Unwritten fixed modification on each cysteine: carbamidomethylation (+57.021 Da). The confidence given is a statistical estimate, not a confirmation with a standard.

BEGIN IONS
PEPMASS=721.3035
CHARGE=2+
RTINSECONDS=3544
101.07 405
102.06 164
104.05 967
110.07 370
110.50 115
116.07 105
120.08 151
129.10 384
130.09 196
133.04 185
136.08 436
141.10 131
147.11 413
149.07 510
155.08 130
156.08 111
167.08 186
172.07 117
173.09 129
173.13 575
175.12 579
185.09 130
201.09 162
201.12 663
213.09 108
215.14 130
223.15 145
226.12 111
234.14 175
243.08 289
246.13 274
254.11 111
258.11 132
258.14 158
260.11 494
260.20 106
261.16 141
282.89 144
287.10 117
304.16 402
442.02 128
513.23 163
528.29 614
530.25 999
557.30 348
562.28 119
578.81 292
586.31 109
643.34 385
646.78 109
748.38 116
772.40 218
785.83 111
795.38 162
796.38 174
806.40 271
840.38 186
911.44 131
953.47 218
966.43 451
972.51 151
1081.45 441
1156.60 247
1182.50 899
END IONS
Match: MQTDCYLPEER
Confidence: strong
Modifications: only the fixed ones; Formula: C59H92N16O22S2; Monoisotopic mass: 1440.6014 Da; Bond coverage: 8 of 10; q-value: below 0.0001; Protein: Nuclear pore complex protein Nup98-Nup96 (NUP98, A0A671V005); Species: Sparus aurata; Residues whose order the peaks leave open: M1-Q2, P8-E9
Assignments:
imm. Q	101.07
imm. E	102.06
imm. M	104.05
imm. C(cam)	133.04
imm. Y	136.08
y1	175.12
b2-NH3	243.08
b2	260.11
y2	304.16
y4-NH3	513.23
y4	530.25
y5	643.34
y10-H2O²⁺	646.78
y6	806.40
y7	966.43
y8	1081.45
y9	1182.50

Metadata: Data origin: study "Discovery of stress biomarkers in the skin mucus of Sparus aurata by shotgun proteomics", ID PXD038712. This sample is of Sparus aurata origin. Conditions of this sample: material: skin mucus; treatment: repeated net-handling. Enzyme used for proteolysis: trypsin. The mass spectrometer used for acquisition was Q Exactive.